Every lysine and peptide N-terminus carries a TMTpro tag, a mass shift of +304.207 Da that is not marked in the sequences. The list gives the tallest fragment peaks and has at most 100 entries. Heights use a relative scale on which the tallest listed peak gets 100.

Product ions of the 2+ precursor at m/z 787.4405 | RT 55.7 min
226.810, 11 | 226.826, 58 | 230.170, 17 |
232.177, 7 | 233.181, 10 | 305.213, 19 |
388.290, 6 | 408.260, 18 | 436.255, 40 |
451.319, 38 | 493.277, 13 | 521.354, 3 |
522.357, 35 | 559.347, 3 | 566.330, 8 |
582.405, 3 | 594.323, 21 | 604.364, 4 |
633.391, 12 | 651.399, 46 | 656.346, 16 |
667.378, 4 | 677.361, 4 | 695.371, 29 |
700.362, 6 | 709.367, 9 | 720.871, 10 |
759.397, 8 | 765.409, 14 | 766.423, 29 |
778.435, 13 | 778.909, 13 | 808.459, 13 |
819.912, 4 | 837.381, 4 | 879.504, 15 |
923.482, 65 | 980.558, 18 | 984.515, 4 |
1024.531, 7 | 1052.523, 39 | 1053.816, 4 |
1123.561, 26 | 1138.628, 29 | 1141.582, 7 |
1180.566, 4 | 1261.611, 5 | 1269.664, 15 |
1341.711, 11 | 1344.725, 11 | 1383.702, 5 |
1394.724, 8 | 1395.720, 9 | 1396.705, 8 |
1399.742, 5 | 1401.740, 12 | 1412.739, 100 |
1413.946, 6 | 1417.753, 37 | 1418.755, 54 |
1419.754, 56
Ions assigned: 451.32: y1 +K, 522.36: y2 +A, 651.40: y3 +E, 766.42: y4 +D, 879.50: y5 +L, 980.56: y6 +T, 1138.63: y8 +GT, 436.26: b1 +M, 493.28: b2 +G, 594.32: b3 +T, 695.37: b4 +T, 808.46: b5 +L, 923.48: b6 +D, 1052.52: b7 +E, 1123.56: b8 +A, 633.39: y3-H2O, 677.36: b4-H2O, 408.26: a1, 566.33: a3, 667.38: a4, 1024.53: a7, 778.44: p-H2O²⁺, 305.21: whole tag
Candidates:
* MGTTLDEAK - 0.99
PTMs: only the fixed ones
Molecular formula: C55[13C]14H118N12[15N]4O22S
Share of listed intensity explained: 49%
Protein match: Inosine-5'-monophosphate dehydrogenase (guaB, Q6MLD1)
Protein's organism: Bdellovibrio bacteriovorus
Precursor neutral mass: 1572.866 Da

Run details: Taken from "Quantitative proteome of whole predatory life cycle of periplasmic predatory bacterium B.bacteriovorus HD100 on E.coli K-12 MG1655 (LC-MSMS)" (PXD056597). Species sampled: Bdellovibrio bacteriovorus HD100. Proteolytic enzyme: trypsin. The measurements were made on Orbitrap Fusion Lumos.